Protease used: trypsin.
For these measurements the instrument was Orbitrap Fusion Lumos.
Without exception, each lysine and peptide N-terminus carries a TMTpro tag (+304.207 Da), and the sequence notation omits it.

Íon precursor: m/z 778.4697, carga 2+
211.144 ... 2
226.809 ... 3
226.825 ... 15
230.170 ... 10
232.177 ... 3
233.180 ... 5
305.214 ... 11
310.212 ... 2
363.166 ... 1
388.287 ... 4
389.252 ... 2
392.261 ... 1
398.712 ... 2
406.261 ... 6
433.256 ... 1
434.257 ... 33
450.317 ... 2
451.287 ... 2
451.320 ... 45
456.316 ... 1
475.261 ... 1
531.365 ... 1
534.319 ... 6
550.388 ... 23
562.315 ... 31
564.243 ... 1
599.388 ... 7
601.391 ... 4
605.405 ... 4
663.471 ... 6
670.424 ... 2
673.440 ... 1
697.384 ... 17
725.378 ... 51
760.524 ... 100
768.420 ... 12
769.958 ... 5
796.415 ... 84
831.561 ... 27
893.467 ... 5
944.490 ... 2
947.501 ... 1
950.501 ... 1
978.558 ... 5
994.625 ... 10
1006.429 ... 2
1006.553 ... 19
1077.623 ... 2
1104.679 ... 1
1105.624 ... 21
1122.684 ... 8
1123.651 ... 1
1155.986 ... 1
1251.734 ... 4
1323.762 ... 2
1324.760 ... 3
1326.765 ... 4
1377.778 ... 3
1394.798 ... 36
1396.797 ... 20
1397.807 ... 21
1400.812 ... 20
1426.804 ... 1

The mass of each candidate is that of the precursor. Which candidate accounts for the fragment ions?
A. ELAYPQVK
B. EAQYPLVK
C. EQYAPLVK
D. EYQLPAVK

Choice C (EQYAPLVK).

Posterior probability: 99%
Peak identities: 211.144 (int PL), 305.214 (whole tag), 310.212 (int PLV), 363.166 (int QYA), 406.261 (a1), 434.257 (b1), 451.320 (y1), 534.319 (a2), 550.388 (y2), 562.315 (b2), 663.471 (y3), 697.384 (a3), 725.378 (b3), 760.524 (y4), 768.420 (a4), 769.958 (p-NH3++), 796.415 (b4), 831.561 (y5), 893.467 (b5), 978.558 (a6), 994.625 (y6), 1006.553 (b6), 1077.623 (a7), 1105.624 (b7), 1122.684 (y7)